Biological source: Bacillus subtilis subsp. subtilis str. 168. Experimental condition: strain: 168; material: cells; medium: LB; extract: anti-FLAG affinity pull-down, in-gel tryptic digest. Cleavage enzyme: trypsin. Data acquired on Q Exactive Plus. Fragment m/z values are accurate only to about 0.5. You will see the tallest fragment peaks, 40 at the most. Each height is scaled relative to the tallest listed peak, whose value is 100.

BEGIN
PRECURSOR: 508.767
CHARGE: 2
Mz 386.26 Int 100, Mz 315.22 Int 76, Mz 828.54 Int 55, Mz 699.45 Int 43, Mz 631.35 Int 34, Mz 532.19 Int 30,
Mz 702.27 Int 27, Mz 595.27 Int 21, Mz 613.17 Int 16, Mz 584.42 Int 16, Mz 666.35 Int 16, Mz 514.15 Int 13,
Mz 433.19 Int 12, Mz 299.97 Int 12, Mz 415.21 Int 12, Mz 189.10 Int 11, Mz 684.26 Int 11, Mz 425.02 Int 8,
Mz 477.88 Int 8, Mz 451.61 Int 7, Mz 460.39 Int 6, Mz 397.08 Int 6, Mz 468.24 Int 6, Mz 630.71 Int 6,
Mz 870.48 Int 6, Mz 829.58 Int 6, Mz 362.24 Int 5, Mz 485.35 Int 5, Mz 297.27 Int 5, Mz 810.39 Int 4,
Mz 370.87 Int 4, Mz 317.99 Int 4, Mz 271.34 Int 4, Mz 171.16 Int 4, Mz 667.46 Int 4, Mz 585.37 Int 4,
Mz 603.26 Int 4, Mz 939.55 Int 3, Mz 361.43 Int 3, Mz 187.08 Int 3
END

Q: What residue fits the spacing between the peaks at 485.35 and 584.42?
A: Observed difference: 99.07. Matching residue: valine (V). Residue mass: 99.07.

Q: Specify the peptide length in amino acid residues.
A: Its length is 10 residues.

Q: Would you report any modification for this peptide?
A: No, none.

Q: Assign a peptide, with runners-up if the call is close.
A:
* STEDVVAPAK: 99%

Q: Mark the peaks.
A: 171.16 b2-H2O | 189.10 b2 | 297.27 y3-H2O | 315.22 y3 | 386.26 y4 | 415.21 b4-H2O | 433.19 b4 | 468.24 y5-NH3 | 485.35 y5 | 514.15 b5-H2O | 532.19 b5 | 584.42 y6 | 585.37 y6 13C | 603.26 a6 | 613.17 b6-H2O | 631.35 b6 | 684.26 b7-H2O | 699.45 y7 | 702.27 b7 | 810.39 y8-H2O | 828.54 y8 | 829.58 y8 13C | 870.48 b9

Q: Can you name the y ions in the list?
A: y3, y4, y5, y6, y7 and y8.

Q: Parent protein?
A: Large ribosomal subunit protein uL10 (rplJ, P42923), residues 85 to 94.

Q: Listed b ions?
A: b2, b4, b5, b6, b7 and b9.

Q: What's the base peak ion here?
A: You are looking at y4 at m/z 386.26, which corresponds to the last 4 residues (APAK), charge 1+.